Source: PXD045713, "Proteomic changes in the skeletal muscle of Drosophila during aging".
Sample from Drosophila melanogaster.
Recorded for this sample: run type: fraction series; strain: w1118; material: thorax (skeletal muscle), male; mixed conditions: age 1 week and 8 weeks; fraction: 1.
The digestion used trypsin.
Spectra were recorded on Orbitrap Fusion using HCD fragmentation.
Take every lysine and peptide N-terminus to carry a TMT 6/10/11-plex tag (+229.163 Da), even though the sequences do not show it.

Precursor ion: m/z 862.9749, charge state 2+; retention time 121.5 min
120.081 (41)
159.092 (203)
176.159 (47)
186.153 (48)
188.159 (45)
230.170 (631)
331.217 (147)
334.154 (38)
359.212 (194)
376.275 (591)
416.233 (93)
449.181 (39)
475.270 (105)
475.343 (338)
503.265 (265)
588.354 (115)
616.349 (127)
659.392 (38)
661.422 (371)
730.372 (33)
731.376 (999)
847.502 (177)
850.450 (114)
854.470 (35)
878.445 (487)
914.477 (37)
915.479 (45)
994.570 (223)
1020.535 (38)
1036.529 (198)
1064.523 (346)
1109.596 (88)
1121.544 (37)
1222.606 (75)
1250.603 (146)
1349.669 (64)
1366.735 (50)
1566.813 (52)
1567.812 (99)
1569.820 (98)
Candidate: EGSIDFWWVK
Match confidence: high, 99%
Competing matches: none close
PTMs: only the fixed ones
Elemental formula: C78[13C]8H123N15[15N]2O20
Precursor mass error: +0.8 ppm
Precursor neutral mass: 1723.935 Da
Annotated peaks: imm(F) at 120.08, imm(W) at 159.09, intact tag at 230.17, a(1) at 331.22, int(FW) at 334.15, b(1) at 359.21, y(1) at 376.28, b(2) at 416.23, int(DFW) at 449.18, a(3) at 475.27, y(2) at 475.34, b(3) at 503.27, a(4) at 588.35, b(4) at 616.35, y(3) at 661.42, b(5) at 731.38, y(4) at 847.50, a(6) at 850.45, b(6) at 878.45, y(5) at 994.57, a(7) at 1036.53, b(7) at 1064.52, y(6) at 1109.60, a(8) at 1222.61, b(8) at 1250.60, b(9) at 1349.67, y(9) at 1366.74